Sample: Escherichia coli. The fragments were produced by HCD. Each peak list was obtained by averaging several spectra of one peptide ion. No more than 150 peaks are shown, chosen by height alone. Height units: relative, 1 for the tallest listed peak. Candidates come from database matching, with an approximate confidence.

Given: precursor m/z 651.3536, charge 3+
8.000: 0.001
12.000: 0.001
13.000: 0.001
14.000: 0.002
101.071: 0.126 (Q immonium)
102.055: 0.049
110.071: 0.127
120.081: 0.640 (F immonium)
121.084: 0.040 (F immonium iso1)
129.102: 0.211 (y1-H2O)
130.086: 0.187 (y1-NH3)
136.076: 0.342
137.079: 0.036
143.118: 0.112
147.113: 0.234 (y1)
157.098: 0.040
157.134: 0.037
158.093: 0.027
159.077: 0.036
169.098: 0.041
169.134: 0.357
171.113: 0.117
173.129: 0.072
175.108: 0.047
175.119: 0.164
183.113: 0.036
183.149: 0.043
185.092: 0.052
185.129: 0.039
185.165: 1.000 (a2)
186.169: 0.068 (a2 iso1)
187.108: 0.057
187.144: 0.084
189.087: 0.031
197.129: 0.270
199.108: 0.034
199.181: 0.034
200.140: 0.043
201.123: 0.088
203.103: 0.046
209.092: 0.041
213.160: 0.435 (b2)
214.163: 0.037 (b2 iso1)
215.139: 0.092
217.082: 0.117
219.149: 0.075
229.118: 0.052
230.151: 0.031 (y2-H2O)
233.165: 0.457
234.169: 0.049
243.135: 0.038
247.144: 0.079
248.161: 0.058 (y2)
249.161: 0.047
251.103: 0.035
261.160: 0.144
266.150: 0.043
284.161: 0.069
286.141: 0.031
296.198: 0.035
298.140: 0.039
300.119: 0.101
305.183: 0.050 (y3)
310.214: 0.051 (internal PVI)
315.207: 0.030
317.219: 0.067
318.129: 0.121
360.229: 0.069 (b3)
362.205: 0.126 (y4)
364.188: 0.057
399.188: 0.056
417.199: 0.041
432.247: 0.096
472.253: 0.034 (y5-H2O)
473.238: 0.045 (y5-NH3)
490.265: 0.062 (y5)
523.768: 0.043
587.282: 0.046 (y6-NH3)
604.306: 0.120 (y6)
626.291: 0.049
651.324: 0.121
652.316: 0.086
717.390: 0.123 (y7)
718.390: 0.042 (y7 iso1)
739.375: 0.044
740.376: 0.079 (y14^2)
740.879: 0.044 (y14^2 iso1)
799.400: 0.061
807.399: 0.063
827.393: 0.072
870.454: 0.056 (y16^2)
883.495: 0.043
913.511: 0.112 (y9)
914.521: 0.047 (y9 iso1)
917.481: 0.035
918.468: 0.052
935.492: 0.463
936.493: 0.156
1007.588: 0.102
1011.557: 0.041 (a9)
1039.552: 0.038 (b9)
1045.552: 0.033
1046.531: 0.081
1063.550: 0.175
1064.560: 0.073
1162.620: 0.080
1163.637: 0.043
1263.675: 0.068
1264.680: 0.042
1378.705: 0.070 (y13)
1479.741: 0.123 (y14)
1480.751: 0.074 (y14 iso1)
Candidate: LVFITDTVQPVINQGGTK, carrying a sodium ion in place of a proton (+21.982 Da) at an undetermined site [very high, 99%]
Organism: Escherichia coli